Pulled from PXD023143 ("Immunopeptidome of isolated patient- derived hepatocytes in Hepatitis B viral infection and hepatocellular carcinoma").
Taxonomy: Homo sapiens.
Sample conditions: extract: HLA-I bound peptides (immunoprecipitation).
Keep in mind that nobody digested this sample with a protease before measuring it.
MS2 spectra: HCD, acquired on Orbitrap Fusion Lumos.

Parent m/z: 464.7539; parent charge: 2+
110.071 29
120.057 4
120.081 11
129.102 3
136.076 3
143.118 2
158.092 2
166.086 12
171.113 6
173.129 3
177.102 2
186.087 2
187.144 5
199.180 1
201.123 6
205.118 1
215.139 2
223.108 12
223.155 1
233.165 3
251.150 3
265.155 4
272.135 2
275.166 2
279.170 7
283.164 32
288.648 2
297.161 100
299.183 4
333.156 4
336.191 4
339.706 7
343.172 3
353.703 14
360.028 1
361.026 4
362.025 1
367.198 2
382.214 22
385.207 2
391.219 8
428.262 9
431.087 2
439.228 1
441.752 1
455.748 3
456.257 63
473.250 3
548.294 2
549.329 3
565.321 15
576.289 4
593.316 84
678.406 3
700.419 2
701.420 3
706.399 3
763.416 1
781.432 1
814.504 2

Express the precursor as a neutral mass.
Take the m/z, subtract 1.00728, multiply what remains by 2, and you get 927.493 Da.

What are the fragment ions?
166.09: y1; 223.11: y2; 336.19: y3; 473.25: y4; 272.14: b2; 343.17: b3; 456.26: b4; 593.32: b5; 297.16: b5²⁺; 706.40: b6; 353.70: b6²⁺; 763.42: b7; 382.21: b7²⁺; 439.23: b4-NH3; 576.29: b5-NH3; 288.65: b5-NH3²⁺; 428.26: a4; 565.32: a5; 678.41: a6; 455.75: prec-H2O²⁺; 143.12: LG-CO internal; 171.11: LG internal; 223.16: LH-CO internal; 251.15: LH internal; 110.07: immonium H; 120.08: immonium F

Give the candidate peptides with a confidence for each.
RDALHLGF (99%)

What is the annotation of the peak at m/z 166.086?
The peak at m/z 166.086 belongs to y1, i.e. the last residue (F), charge 1+.

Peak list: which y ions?
y1, y2, y3 and y4.